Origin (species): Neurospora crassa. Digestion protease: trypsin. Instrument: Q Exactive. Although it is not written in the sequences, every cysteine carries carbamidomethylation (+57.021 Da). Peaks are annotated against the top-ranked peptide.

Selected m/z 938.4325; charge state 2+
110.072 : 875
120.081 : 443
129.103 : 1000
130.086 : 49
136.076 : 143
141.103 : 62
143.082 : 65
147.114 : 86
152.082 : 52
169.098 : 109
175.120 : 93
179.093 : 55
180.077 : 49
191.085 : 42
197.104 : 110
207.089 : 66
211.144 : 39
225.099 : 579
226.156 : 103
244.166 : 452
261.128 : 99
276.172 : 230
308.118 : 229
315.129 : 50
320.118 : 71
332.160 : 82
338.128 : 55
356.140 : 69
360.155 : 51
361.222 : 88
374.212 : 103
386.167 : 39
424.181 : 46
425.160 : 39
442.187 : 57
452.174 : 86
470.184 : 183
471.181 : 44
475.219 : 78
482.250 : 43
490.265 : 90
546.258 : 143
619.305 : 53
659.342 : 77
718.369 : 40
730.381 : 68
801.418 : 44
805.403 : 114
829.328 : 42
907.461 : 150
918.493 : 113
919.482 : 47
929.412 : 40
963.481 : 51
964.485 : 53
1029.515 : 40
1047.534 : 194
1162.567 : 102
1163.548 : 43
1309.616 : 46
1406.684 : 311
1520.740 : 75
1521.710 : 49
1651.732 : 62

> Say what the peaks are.
y1 +R: 175.12
y3 +SV: 361.22
y4 +E: 490.27
y5 +E: 619.31
y6 +V: 718.37
y7 +S: 805.40
y8 +L: 918.49
y9 +E: 1047.53
y10 +D: 1162.57
y11 +F: 1309.62
y12 +P: 1406.68
y13 +N: 1520.74
b2 +HS: 225.10
b3 +M: 356.14
b4 +N: 470.18
b7 +PFD: 829.33
y9-H2O: 1029.52
b2-H2O: 207.09
b3-H2O: 338.13
b4-H2O: 452.17
b8-NH3 2+: 471.18
a2: 197.10
a4: 442.19
parent-H2O 2+: 929.41
internal-PFD: 360.16
H immonium: 110.07
F immonium: 120.08

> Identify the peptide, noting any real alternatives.
HSMNPFDELSVEESVR (99%)